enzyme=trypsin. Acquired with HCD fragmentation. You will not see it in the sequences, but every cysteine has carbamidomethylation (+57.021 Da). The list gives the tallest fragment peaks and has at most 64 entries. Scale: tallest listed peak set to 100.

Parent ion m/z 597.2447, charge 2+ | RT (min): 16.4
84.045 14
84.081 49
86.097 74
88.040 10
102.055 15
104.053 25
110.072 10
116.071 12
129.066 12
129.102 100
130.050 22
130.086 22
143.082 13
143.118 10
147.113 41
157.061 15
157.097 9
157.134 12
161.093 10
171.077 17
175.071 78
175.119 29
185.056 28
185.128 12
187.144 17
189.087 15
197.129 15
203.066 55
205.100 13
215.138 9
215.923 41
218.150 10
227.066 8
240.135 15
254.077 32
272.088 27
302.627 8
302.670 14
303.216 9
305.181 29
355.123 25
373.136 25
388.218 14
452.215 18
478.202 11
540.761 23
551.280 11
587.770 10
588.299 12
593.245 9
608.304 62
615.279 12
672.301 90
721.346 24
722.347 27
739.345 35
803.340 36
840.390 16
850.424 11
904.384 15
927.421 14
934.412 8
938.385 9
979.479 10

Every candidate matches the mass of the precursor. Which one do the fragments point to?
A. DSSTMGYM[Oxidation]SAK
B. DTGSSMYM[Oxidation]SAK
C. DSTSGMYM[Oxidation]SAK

Selected: A, DSSTMGYM[Oxidation]SAK.

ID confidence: 99%
Labelled peaks: 147.113: y1, 218.150: y2, 305.181: y3, 452.215: y4, 615.279: y5, 672.301: y6, 803.340: y7, 904.384: y8, 203.066: b2, 129.102: y1-H2O, 130.086: y1-NH3, 388.218: y4-CH4SO, 551.280: y5-CH4SO, 608.304: y6-CH4SO, 739.345: y7-CH4SO, 840.390: y8-CH4SO, 927.421: y9-CH4SO, 185.056: b2-H2O, 272.088: b3-H2O, 373.136: b4-H2O, 88.040: a1, 175.071: a2, 84.081: imm K-NH3, 104.053: imm M